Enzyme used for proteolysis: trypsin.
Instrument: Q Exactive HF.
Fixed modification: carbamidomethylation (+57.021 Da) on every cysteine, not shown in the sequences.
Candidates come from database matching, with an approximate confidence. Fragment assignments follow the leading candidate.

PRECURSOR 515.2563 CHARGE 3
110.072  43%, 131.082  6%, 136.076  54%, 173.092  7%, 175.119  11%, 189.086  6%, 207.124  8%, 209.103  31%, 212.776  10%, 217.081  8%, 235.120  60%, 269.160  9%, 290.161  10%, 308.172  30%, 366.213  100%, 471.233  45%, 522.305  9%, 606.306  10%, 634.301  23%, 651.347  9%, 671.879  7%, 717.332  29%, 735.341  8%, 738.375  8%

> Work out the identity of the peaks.
H immonium 110.072
Y immonium 136.076
int(TA) 173.092
int(SE-CO) 189.086
int(PH-CO) 207.124
b2 209.103
int(SE) 217.081
int(PH) 235.120
y2 269.160
b3-H2O 290.161
b3 308.172
y3 366.213
b4 471.233
y5 522.305
a5 606.306
b5 634.301
y6 651.347
b6-H2O 717.332
b6 735.341
y7 738.375

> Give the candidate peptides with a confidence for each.
  HAVYYTASEGVPHL: 0.99

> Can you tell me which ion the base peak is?
For m/z 366.213, the assignment is y3: the last 3 residues (PHL), charge 1+.

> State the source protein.
1,2-phenylacetyl-CoA epoxidase subunit B (DC432_05850, A0A2T7WPV8, Microbacterium testaceum), residues 88 to 101; number of other genes with the same peptide: 3.